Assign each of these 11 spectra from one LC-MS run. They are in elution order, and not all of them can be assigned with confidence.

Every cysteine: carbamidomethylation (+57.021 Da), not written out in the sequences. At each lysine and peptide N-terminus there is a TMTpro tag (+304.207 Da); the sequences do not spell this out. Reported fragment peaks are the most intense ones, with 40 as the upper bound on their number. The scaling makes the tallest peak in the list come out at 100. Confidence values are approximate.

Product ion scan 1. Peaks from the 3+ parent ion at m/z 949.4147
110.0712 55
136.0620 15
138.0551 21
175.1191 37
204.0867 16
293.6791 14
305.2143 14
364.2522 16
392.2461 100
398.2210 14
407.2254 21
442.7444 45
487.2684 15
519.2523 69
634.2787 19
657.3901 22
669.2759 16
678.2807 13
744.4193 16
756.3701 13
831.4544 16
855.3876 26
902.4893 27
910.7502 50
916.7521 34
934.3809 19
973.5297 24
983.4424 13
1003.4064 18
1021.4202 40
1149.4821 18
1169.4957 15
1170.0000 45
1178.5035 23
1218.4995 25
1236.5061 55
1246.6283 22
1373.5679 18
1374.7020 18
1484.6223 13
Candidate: SPPASSAASADQHSQSGSSS[Phospho]DNTER via the M+1 peak, toss-up; SPPASSAASADQHSQSGSS[Phospho]SDNTER via the M+1 peak, long shot; SPPASSAASADQHSQSGS[Phospho]SSDNTER via the M+1 peak, long shot
Same sequence; the site is what is uncertain.
Species: Homo sapiens; Neutral mass: 2845.222 Da (M+1 peak)
Matched peaks (first sequence): 392.2461 [b1] | 519.2523 [y4] | 110.0712 [Imm-H] | 1236.5061 [y12-H3PO4] | 1021.4202 [y10-H3PO4] | 175.1191 [y1] | 902.4893 [b7] | 1218.4995 [y24-H2O++] | 973.5297 [b8] | 1178.5035 [y24-H3PO4++] | 1246.6283 [b11] | 657.3901 [b4] | 634.2787 [y5] | 934.3809 [y9-H3PO4] | 1149.4821 [y11-H3PO4] | 1373.5679 [y13-H3PO4] | 831.4544 [b6] | 744.4193 [b5] | 364.2522 [a1] | 305.2143 [intact tag] | 756.3701 [b13++]

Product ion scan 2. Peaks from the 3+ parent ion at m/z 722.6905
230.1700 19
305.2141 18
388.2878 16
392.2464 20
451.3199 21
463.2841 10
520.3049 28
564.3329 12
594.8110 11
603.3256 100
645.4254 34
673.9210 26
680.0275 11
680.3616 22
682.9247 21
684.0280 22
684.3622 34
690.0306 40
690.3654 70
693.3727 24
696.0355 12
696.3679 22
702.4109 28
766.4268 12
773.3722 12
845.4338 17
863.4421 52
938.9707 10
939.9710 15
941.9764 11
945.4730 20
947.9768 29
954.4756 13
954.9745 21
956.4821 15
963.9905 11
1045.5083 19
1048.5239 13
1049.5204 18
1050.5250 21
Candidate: SATEST[Phospho]PGERGEEK, likely; SATES[Phospho]TPGERGEEK, long shot
Same sequence; the site is what is uncertain.
Species: Homo sapiens; Neutral mass: 2165.050 Da
Matched peaks (first sequence): 603.3256 [y8++] | 690.3654 [p-H3PO4+++ M+1] | 863.4421 [b6-H3PO4] | 690.0306 [p-H3PO4+++] | 693.3727 [b4] | 451.3199 [y1] | 392.2464 [b1] | 305.2141 [intact tag] | 766.4268 [y4] | 564.3329 [b3] | 594.8110 [y8-NH3++] | 463.2841 [b2]

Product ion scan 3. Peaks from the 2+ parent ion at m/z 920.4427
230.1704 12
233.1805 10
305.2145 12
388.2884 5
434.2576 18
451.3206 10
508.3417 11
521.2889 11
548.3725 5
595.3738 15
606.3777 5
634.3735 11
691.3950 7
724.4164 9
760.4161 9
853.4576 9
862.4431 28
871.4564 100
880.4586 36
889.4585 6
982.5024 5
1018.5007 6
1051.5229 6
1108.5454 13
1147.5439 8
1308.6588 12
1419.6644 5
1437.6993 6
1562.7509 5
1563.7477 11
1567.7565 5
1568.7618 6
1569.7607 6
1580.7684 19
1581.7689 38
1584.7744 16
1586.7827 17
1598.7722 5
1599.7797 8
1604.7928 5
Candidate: ESLGS[Phospho]EEESGK, near certain
Chemical formula: C61[13C]14H125N14[15N]4O32P; Theoretical neutral mass: 1838.8796 Da; Species: Homo sapiens; Neutral mass: 1838.871 Da
Matched peaks: 871.4564 [p-H3PO4++] | 434.2576 [b1] | 595.3738 [y3] | 1108.5454 [y8-H3PO4] | 305.2145 [intact tag] | 1308.6588 [y10-H3PO4] | 521.2889 [b2] | 634.3735 [b3] | 508.3417 [y2] | 451.3206 [y1] | 760.4161 [b5-H3PO4] | 853.4576 [y5] | 724.4164 [y4] | 1147.5439 [b8-H3PO4] | 691.3950 [b4] | 889.4585 [b6-H3PO4] | 1018.5007 [b7-H3PO4] | 1051.5229 [y7-H3PO4] | 982.5024 [y6] | 606.3777 [a3]

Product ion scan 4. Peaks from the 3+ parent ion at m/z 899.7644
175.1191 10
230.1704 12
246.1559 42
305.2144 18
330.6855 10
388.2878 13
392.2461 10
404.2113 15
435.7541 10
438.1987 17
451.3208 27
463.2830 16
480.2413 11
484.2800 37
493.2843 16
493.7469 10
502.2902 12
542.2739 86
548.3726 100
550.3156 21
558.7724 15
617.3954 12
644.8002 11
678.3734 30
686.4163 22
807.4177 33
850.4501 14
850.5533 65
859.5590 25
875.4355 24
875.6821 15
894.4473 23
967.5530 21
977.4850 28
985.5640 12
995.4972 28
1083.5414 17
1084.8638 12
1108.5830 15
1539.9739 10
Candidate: SASQESTLSDDSTPPSSS[Phospho]PK via the M+1 peak, very likely; SASQESTLSDDSTPPSS[Phospho]SPK via the M+1 peak, long shot
Same sequence; the site is what is uncertain.
Chemical formula: C96[13C]14H181N24[15N]4O47P; Theoretical neutral mass: 2695.2723 Da; Species: Homo sapiens; Neutral mass: 2696.271 Da (M+1 peak)
Matched peaks (first sequence): 548.3726 [y2] | 542.2739 [y7++] | 807.4177 [b5] | 678.3734 [b4] | 977.4850 [b7-H2O] | 995.4972 [b7] | 451.3208 [y1] | 894.4473 [b6] | 550.3156 [b3] | 305.2144 [intact tag] | 1083.5414 [y7] | 493.2843 [y7-H3PO4++] | 463.2830 [b2] | 1108.5830 [b8] | 985.5640 [y7-H3PO4] | 617.3954 [y3-H3PO4] | 493.7469 [y6++] | 392.2461 [b1]

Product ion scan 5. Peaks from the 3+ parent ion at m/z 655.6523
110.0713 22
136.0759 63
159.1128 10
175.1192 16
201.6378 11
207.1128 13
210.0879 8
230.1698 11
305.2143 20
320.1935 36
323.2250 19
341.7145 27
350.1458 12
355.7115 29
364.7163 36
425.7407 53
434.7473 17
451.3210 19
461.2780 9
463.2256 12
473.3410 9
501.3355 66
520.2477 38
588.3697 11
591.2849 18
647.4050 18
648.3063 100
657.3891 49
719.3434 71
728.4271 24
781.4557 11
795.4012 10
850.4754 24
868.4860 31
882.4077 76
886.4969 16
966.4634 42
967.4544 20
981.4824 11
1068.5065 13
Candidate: PVSS[Phospho]AASVYAGAGGSGSR, very likely
Chemical formula: C73[13C]7H131N22[15N]2O31P; Theoretical neutral mass: 1963.9325 Da; Species: Homo sapiens; Neutral mass: 1963.935 Da
Matched peaks: 648.3063 [y8] | 882.4077 [y10] | 719.3434 [y9] | 501.3355 [b2] | 136.0759 [Imm-Y] | 657.3891 [b4-H3PO4] | 966.4634 [b7-H2O] | 520.2477 [y6] | 728.4271 [b5-H3PO4] | 305.2143 [intact tag] | 591.2849 [y7] | 175.1192 [y1] | 886.4969 [b7-H3PO4] | 1068.5065 [y12] | 463.2256 [y5] | 588.3697 [b3] | 981.4824 [y11] | 473.3410 [a2]

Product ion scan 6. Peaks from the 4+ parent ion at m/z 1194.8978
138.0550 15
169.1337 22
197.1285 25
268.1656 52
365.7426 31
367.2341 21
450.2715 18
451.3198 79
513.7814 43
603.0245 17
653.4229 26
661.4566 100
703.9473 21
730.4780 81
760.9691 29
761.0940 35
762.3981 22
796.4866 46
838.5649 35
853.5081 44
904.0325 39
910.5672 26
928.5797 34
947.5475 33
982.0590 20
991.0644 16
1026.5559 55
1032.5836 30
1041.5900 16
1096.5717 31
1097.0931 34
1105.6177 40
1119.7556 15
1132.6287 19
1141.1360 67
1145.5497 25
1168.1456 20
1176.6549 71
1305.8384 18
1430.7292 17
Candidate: TKPLASVTNANTSSTQAAPVAVTTPTVSSGQATPTS[Phospho]PIK via the M+2 peak, likely; TKPLASVTNANTSSTQAAPVAVTTPTVSSGQ[Deamidated]ATPTS[Phospho]PIK via the M+1 peak, long shot
Deamidation and a 13C precursor both add about 1 Da.
Species: Homo sapiens; Neutral mass: 4775.562 Da (M+2 peak)
Matched peaks (first sequence): 661.4566 [y3] | 730.4780 [y4-H3PO4] | 451.3198 [y1] | 1176.6549 [b18++] | 1141.1360 [b17++] | 1026.5559 [y6] | 268.1656 [int APV] | 796.4866 [b10++] | 853.5081 [b11++] | 513.7814 [y6++] | 1105.6177 [b16++] | 904.0325 [b12++] | 838.5649 [b2] | 928.5797 [y6-H3PO4] | 947.5475 [b13++] | 365.7426 [y4-H3PO4++] | 1032.5836 [b15-H2O++] | 760.9691 [b9++] | 653.4229 [b7++] | 197.1285 [int PV] | 169.1337 [int PV-CO] | 703.9473 [b8++] | 367.2341 [int PVAV] | 982.0590 [b14-H2O++] | 1168.1456 [b18-NH3++] | 1132.6287 [b17-NH3++] | 1305.8384 [b7] | 991.0644 [b14++] | 1041.5900 [b15++]

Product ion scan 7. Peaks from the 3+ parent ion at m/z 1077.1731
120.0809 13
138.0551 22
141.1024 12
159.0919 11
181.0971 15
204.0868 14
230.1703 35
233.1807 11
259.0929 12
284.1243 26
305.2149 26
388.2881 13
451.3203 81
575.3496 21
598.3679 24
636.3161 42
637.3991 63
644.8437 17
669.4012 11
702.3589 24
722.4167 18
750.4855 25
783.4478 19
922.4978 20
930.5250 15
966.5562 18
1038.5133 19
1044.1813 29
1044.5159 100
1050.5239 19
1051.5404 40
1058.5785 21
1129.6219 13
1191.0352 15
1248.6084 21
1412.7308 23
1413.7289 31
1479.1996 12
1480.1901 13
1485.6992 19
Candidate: SEDS[Phospho]LLRNSDEEESASESELWK via the M+1 peak, toss-up; SEDSLLRNS[Phospho]DEEESASESELWK via the M+1 peak, long shot
Same sequence; the site is what is uncertain.
Species: Homo sapiens; Neutral mass: 3228.497 Da (M+1 peak)
Matched peaks (first sequence): 1044.5159 [p-H3PO4+++ M+1] | 451.3203 [y1] | 637.3991 [y2] | 636.3161 [b3] | 1044.1813 [p-H3PO4+++] | 305.2149 [intact tag] | 750.4855 [y3] | 702.3589 [b10-H3PO4++] | 966.5562 [y5] | 644.8437 [b9-H3PO4++] | 1191.0352 [b19-H3PO4++] | 159.0919 [Imm-W]

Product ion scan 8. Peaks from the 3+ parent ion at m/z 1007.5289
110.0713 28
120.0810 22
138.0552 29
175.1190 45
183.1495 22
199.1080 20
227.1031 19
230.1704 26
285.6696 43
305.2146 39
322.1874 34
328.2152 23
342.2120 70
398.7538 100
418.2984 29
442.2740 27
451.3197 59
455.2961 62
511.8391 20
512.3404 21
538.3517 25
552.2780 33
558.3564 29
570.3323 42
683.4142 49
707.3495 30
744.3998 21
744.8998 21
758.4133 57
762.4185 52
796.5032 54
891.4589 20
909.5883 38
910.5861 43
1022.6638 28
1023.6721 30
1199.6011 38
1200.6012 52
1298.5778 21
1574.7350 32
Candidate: HQILLLASQNADLPTSSS[Phospho]PSQGTLR via the M+2 peak, toss-up; HQILLLASQNADLPTS[Phospho]SSPSQGTLR via the M+2 peak, long shot; HQILLLASQNADLPTSS[Phospho]SPSQGTLR via the M+2 peak, long shot; HQILLLASQNADLPT[Phospho]SSSPSQGTLR via the M+2 peak, long shot
Same sequence; the site is what is uncertain.
Species: Homo sapiens; Neutral mass: 3019.565 Da (M+2 peak)
Matched peaks (first sequence): 398.7538 [b4++] | 342.2120 [b3++] | 455.2961 [b5++] | 758.4133 [y7] | 796.5032 [b4] | 1200.6012 [y12-H3PO4 M+1] | 683.4142 [b3] | 175.1190 [y1] | 910.5861 [b5 M+1] | 285.6696 [b2++] | 570.3323 [b2] | 305.2146 [intact tag] | 1199.6011 [y12-H3PO4] | 909.5883 [b5] | 1023.6721 [b6 M+1] | 110.0713 [Imm-H] | 1022.6638 [b6] | 442.2740 [b1] | 538.3517 [b7-H2O++] | 512.3404 [b6++ M+1] | 199.1080 [int PT] | 511.8391 [b6++]

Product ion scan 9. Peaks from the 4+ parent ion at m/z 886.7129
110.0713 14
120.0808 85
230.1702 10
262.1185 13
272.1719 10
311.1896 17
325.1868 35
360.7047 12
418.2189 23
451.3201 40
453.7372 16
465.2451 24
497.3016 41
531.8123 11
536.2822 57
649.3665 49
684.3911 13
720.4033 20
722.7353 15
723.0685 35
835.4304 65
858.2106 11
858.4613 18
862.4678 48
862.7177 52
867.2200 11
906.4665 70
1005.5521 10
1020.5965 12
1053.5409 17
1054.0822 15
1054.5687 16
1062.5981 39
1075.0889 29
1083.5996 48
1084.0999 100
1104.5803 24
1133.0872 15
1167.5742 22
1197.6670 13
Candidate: CAIADAFNLPSSHLRPITDS[Phospho]PVLGAQRPR, very likely
Chemical formula: C145[13C]7H249N44[15N]2O47PS; Theoretical neutral mass: 3542.8142 Da; Species: Homo sapiens; Neutral mass: 3542.822 Da; Specificity: one end was not made by the enzyme
Matched peaks: 1084.0999 [y20-H3PO4++ M+1] | 120.0808 [Imm-F] | 906.4665 [b6] | 835.4304 [b5] | 536.2822 [b2] | 649.3665 [b3] | 1083.5996 [y20-H3PO4++] | 497.3016 [y9++] | 325.1868 [int NLP] | 465.2451 [b1] | 1167.5742 [b8] | 720.4033 [b4] | 1053.5409 [b7] | 110.0713 [Imm-H] | 262.1185 [int FN] | 684.3911 [y6] | 531.8123 [y10-H3PO4++] | 272.1719 [y2]

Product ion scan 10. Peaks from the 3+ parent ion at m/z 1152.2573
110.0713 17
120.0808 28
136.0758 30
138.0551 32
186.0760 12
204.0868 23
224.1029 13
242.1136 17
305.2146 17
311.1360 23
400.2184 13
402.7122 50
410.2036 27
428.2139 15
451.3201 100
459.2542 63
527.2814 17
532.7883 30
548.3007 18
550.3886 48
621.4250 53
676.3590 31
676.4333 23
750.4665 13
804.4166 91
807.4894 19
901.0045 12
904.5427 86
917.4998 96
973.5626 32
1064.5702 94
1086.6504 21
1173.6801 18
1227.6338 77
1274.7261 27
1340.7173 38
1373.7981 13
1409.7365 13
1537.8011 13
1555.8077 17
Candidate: NEQQLFYISQPGSSVVTSLS[Phospho]PGEAVK via the M+1 peak, very likely
Chemical formula: C138[13C]14H244N33[15N]4O51P; Theoretical neutral mass: 3452.7726 Da; Species: Homo sapiens; Neutral mass: 3453.750 Da (M+1 peak)
Matched peaks: 451.3201 [y1] | 917.4998 [b5] | 1064.5702 [b6] | 804.4166 [b4] | 904.5427 [y6] | 1227.6338 [b7] | 621.4250 [y3] | 550.3886 [y2] | 1340.7173 [b8] | 973.5626 [y7-H3PO4] | 676.3590 [b3] | 136.0758 [Imm-Y] | 120.0808 [Imm-F] | 1274.7261 [y10-H3PO4] | 1086.6504 [y8-H3PO4] | 807.4894 [y5] | 548.3007 [b2] | 1173.6801 [y9-H3PO4] | 242.1136 [int PGS] | 305.2146 [intact tag] | 1555.8077 [b10] | 527.2814 [int PGSSVV] | 428.2139 [int PGSSV] | 1537.8011 [b10-H2O] | 1373.7981 [y11-H3PO4] | 750.4665 [y4] | 1409.7365 [b9-H2O] | 224.1029 [int PGS-H2O] | 901.0045 [y16-H3PO4++]

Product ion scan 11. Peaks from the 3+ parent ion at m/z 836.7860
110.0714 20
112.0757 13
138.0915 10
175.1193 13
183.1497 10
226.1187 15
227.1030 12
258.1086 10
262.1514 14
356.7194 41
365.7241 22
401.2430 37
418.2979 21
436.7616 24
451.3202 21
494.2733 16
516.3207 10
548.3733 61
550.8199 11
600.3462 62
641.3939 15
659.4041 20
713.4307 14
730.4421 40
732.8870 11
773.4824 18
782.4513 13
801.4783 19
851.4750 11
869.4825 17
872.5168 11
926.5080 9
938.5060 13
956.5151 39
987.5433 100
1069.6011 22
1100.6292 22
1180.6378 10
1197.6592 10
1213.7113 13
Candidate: LGPSAAADILQLSSS[Phospho]LPLQSR, very likely; LGPSAAADILQLSS[Phospho]SLPLQSR, long shot
Same sequence; the site is what is uncertain.
Chemical formula: C100[13C]7H184N27[15N]2O37P; Theoretical neutral mass: 2507.3321 Da; Species: Homo sapiens; Neutral mass: 2507.336 Da; Specificity: one end was not made by the enzyme
Matched peaks (first sequence): 987.5433 [b8] | 600.3462 [y5] | 730.4421 [b5] | 956.5151 [y9-H3PO4] | 1100.6292 [b9] | 1069.6011 [y10-H3PO4] | 418.2979 [b1] | 659.4041 [b4] | 801.4783 [b6] | 773.4824 [a6] | 869.4825 [y8-H3PO4] | 641.3939 [b4-H2O] | 262.1514 [y2] | 713.4307 [y6] | 1213.7113 [b10] | 782.4513 [y7-H3PO4] | 175.1193 [y1] | 872.5168 [b7] | 258.1086 [int AAD] | 1197.6592 [y11-H3PO4]

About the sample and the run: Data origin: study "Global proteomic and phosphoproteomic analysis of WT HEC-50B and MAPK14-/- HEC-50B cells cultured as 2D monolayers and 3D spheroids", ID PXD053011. Sample from Homo sapiens. Experimental condition: strain: HEC-50B; material: cells; time: 12 days culture; extract: phosphopeptides (Fe-NTA enrichment); mixed conditions: wild type and MAPK14 knockout, 2D monolayer and 3D spheroid; fraction: 4. Protein cleavage by trypsin. Instrument used: Orbitrap Exploris 480. Fragmentation used: HCD.